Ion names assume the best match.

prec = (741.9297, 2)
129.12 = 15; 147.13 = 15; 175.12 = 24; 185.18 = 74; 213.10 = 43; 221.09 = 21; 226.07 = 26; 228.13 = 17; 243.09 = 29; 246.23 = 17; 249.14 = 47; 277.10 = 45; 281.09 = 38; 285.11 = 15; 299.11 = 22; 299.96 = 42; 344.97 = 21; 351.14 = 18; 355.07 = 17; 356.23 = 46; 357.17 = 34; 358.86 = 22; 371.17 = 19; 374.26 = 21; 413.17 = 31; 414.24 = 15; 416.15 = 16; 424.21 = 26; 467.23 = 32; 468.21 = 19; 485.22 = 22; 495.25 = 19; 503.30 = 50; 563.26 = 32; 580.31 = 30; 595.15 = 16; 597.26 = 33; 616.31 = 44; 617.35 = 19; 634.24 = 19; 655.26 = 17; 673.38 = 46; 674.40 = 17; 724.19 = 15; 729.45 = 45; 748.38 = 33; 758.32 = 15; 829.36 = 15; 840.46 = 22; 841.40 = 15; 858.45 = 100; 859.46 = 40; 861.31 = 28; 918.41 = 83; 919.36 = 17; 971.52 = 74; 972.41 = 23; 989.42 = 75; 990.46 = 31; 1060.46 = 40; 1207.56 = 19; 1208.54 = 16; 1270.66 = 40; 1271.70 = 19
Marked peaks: 858.45 -> y7, 185.18 -> a2, 971.52 -> y8, 503.30 -> y4, 356.23 -> y3-H2O or a4, 729.45 -> y6, 616.31 -> y5, 213.10 -> b2, 1270.66 -> y11, 859.46 -> y7 M+1, 972.41 -> y8 M+1, 840.46 -> y7-H2O, 485.22 -> y4-H2O, 374.26 -> y3, 495.25 -> b5-NH3, 617.35 -> y5 M+1, 1271.70 -> y11 M+1, 246.23 -> y2, 228.13 -> y2-H2O, 147.13 -> y1, 129.12 -> y1-H2O
Peptide: VLGNQIELLEQVK
P(correct): 0.99
Modifications: none
Theoretical neutral mass: 1481.8453 Da
Matched intensity: 39%
Backbone bonds with an ion: 9 of 12
Order not shown by the fragments: V1-L2, G3-Q5

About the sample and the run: Organism(s): Trichodesmium erythraeum IMS101. Recorded for this sample: strain: IMS101. Digestion: trypsin. The peptides were measured on Orbitrap Fusion. Fragment tolerance: 0.5 m/z.